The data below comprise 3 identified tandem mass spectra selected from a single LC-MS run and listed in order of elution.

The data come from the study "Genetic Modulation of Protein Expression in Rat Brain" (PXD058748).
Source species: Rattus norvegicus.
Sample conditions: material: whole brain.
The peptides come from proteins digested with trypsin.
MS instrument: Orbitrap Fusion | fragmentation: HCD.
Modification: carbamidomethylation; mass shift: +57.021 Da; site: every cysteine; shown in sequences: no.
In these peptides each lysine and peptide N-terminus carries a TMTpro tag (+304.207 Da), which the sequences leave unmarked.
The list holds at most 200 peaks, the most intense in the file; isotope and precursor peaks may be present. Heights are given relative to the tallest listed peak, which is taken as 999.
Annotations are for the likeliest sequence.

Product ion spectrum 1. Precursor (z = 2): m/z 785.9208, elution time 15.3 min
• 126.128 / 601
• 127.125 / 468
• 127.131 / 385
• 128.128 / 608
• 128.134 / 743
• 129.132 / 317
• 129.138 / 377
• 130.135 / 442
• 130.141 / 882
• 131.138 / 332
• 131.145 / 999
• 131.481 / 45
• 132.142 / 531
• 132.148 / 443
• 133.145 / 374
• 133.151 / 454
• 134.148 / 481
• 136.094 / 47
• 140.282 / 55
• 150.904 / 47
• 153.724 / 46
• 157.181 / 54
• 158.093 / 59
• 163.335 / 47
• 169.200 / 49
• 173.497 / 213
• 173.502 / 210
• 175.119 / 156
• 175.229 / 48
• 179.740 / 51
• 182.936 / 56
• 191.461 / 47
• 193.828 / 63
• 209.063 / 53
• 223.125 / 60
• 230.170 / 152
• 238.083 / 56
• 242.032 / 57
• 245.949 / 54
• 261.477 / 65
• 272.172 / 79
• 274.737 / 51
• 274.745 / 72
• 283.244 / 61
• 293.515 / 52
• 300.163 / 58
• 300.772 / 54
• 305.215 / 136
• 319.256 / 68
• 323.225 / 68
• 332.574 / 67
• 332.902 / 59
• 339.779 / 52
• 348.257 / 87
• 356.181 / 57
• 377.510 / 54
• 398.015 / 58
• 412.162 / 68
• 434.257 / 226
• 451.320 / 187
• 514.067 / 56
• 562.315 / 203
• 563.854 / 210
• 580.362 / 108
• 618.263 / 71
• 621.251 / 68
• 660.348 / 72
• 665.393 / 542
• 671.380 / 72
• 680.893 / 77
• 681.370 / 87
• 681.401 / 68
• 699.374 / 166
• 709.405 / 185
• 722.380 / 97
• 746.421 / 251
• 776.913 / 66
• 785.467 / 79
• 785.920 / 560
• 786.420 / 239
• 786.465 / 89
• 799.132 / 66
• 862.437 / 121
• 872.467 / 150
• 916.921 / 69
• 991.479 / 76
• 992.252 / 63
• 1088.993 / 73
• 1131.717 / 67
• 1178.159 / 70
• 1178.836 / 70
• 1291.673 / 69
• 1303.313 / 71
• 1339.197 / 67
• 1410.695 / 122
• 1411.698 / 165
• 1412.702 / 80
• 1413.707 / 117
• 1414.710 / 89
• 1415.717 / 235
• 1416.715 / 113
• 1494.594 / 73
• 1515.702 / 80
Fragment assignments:
m/z 451.320: y1+ +K
m/z 580.362: y2+ +E
m/z 709.405: y3+ +E
m/z 872.467: y4+ +Y
m/z 434.257: b1+ +E
m/z 562.315: b2+ +Q
m/z 699.374: b3+ +H
m/z 862.437: b4+ +Y
m/z 991.479: b5+ +E
m/z 671.380: a3+
m/z 776.913: parent-H2O++
m/z 785.920: parent++
m/z 305.215: whole tag
m/z 126.128: reporter ion
m/z 127.125: reporter ion
m/z 127.131: reporter ion
m/z 128.128: reporter ion
m/z 128.134: reporter ion
m/z 129.132: reporter ion
m/z 129.138: reporter ion
m/z 130.135: reporter ion
m/z 130.141: reporter ion
m/z 131.138: reporter ion
m/z 131.145: reporter ion
m/z 132.142: reporter ion
m/z 132.148: reporter ion
m/z 133.145: reporter ion
m/z 133.151: reporter ion
m/z 134.148: reporter ion
m/z 786.420: parent++ M+1
Ranking:
- EQHYEEK | 98%
PTMs: only the fixed ones
Calculated mass: 1569.8284 Da
Mass error: -0.9 ppm
Measured neutral mass: 1569.827 Da

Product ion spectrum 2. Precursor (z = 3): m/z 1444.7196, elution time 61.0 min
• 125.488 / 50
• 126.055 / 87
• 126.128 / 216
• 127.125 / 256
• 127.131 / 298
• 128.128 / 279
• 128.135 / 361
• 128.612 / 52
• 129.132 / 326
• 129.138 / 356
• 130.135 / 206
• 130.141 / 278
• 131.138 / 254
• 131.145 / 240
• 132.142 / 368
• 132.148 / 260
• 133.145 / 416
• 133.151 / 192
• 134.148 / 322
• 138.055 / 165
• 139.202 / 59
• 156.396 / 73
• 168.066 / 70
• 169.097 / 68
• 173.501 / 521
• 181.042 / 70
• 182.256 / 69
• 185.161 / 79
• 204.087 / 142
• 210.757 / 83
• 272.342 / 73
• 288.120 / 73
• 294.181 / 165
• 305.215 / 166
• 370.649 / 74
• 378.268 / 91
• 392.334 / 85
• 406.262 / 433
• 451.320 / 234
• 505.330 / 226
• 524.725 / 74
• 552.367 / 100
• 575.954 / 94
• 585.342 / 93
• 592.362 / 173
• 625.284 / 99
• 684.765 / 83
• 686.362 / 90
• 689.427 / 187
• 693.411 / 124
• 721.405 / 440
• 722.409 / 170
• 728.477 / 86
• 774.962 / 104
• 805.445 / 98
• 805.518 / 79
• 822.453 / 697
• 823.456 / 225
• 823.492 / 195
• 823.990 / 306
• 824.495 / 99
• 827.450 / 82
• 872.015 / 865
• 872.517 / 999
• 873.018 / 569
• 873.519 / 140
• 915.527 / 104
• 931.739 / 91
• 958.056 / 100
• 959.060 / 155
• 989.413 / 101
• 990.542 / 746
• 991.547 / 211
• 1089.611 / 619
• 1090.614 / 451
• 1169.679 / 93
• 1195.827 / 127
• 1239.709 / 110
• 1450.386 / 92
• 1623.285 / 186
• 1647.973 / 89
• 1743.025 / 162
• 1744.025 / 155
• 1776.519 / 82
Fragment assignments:
m/z 451.320: y1+ +K
m/z 552.367: y2+ +T
m/z 689.427: y3+ +H
m/z 915.527: y5+ +PE
m/z 1239.709: y8+ +APR
m/z 774.962: y11++ +PVI
m/z 823.492: y12++ +P
m/z 1743.025: y13+ +P
m/z 872.015: y13++
m/z 958.056: y15++ +AT
m/z 406.262: b1+ +T
m/z 505.330: b2+ +V
m/z 592.362: b3+ +S
m/z 721.405: b4+ +E
m/z 822.453: b5+ +T
m/z 990.542: b7+ +PA
m/z 1089.611: b8+ +V
m/z 378.268: a1+
m/z 693.411: a4+
m/z 169.097: internal-PA
m/z 288.120: internal-DAT
m/z 294.181: internal-VPP
m/z 625.284: internal-PPVSED
m/z 305.215: whole tag
m/z 126.128: reporter ion
m/z 127.125: reporter ion
m/z 127.131: reporter ion
m/z 128.128: reporter ion
m/z 128.135: reporter ion
m/z 129.132: reporter ion
m/z 129.138: reporter ion
m/z 130.135: reporter ion
m/z 130.141: reporter ion
m/z 131.138: reporter ion
m/z 131.145: reporter ion
m/z 132.142: reporter ion
m/z 132.148: reporter ion
m/z 133.145: reporter ion
m/z 133.151: reporter ion
m/z 134.148: reporter ion
m/z 722.409: b4+ M+1
m/z 823.456: b5+ M+1
m/z 823.990: y12++ M+1
m/z 824.495: y12++ M+2
m/z 872.517: y13++ M+1
m/z 873.018: y13++ M+2
m/z 873.519: y13++ M+3
m/z 991.547: b7+ M+1
m/z 1090.614: b8+ M+1
m/z 1744.025: y13+ M+1
Ranking:
- TVSETPAVPPVSEDEDDDDDATPPPVIAPRPEHTK | 90%
PTMs: only the fixed ones
Calculated mass: 4331.1578 Da
Mass error: -4.8 ppm
Measured neutral mass: 4331.137 Da

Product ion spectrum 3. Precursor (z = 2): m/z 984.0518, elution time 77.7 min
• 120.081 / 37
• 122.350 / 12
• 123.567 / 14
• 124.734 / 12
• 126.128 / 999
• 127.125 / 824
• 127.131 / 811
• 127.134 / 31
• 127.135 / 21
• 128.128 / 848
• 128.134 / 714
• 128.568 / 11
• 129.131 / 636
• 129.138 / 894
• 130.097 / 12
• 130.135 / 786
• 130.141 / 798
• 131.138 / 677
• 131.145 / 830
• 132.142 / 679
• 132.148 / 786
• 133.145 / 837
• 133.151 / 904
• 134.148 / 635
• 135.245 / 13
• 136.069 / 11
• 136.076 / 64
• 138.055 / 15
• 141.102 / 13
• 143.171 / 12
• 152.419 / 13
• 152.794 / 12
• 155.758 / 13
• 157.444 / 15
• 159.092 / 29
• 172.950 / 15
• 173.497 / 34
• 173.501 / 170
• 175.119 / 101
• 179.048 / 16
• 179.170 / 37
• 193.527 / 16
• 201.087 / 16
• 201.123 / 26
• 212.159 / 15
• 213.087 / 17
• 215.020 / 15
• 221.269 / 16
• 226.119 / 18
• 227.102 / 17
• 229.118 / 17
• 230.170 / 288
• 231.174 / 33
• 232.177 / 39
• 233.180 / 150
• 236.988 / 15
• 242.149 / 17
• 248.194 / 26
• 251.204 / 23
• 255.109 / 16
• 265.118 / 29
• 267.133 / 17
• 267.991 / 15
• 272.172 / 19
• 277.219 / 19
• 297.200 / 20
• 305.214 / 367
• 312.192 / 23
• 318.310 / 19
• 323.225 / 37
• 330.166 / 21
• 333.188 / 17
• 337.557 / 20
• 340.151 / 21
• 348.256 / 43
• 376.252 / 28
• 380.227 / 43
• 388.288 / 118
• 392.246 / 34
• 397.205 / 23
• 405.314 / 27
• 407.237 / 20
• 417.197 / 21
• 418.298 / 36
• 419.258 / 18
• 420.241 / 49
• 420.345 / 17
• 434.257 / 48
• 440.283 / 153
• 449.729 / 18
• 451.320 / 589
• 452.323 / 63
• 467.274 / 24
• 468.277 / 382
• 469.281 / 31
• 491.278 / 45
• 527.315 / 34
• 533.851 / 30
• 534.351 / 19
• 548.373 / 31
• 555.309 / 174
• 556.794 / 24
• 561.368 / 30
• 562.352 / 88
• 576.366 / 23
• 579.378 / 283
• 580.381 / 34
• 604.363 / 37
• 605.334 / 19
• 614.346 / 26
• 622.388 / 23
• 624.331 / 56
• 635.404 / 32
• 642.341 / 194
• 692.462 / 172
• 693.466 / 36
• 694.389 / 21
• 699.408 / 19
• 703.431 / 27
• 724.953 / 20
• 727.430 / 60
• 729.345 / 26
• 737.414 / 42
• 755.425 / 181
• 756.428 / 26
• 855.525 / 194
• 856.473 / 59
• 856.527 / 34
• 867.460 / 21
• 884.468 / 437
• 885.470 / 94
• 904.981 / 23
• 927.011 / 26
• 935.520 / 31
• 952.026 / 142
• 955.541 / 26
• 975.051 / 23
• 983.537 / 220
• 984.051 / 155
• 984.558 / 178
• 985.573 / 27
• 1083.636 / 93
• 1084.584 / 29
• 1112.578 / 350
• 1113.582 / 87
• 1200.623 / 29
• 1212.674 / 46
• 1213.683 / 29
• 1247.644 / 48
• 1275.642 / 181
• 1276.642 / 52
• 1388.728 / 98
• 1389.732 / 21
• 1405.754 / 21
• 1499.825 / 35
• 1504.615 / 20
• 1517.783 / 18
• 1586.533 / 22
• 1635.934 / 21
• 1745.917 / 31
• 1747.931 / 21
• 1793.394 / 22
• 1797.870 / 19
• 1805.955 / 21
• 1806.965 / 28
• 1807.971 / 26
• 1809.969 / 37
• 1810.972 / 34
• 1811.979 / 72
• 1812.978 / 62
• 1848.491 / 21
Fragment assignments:
m/z 451.320: y1+ +K
m/z 579.378: y2+ +Q
m/z 692.462: y3+ +L
m/z 855.525: y4+ +Y
m/z 1083.636: y6+ +VE
m/z 1212.674: y7+ +E
m/z 1499.825: y10+ +SSL
m/z 468.277: b1+ +Y
m/z 555.309: b2+ +S
m/z 642.341: b3+ +S
m/z 755.425: b4+ +L
m/z 884.468: b5+ +E
m/z 1112.578: b7+ +VE
m/z 1275.642: b8+ +Y
m/z 1388.728: b9+ +L
m/z 561.368: y2-H2O+
m/z 562.352: y2-NH3+
m/z 624.331: b3-H2O+
m/z 737.414: b4-H2O+
m/z 440.283: a1+
m/z 527.315: a2+
m/z 614.346: a3+
m/z 727.430: a4+
m/z 856.473: a5+
m/z 1084.584: a7+
m/z 1247.644: a8+
m/z 975.051: parent-H2O++
m/z 984.051: parent++
m/z 201.123: internal-SL
m/z 229.118: internal-EV
m/z 242.149: internal-LQ
m/z 330.166: internal-SLE
m/z 417.197: internal-SSLE
m/z 136.076: imm Y
m/z 305.214: whole tag
m/z 126.128: reporter ion
m/z 127.125: reporter ion
m/z 127.131: reporter ion
m/z 127.134: reporter ion
m/z 127.135: reporter ion
m/z 128.128: reporter ion
m/z 128.134: reporter ion
m/z 129.131: reporter ion
m/z 129.138: reporter ion
m/z 130.135: reporter ion
m/z 130.141: reporter ion
m/z 131.138: reporter ion
m/z 131.145: reporter ion
m/z 132.142: reporter ion
m/z 132.148: reporter ion
m/z 133.145: reporter ion
m/z 133.151: reporter ion
m/z 134.148: reporter ion
m/z 452.323: y1+ M+1
m/z 469.281: b1+ M+1
m/z 580.381: y2+ M+1
m/z 693.466: y3+ M+1
m/z 756.428: b4+ M+1
m/z 856.527: y4+ M+1
m/z 885.470: b5+ M+1
m/z 984.558: parent++ M+1
m/z 1113.582: b7+ M+1
m/z 1213.683: y7+ M+1
m/z 1276.642: b8+ M+1
m/z 1389.732: b9+ M+1
Ranking:
- YSSLEVEYLQK | 99%
PTMs: only the fixed ones
Calculated mass: 1966.0908 Da
Mass error: -0.9 ppm
Measured neutral mass: 1966.089 Da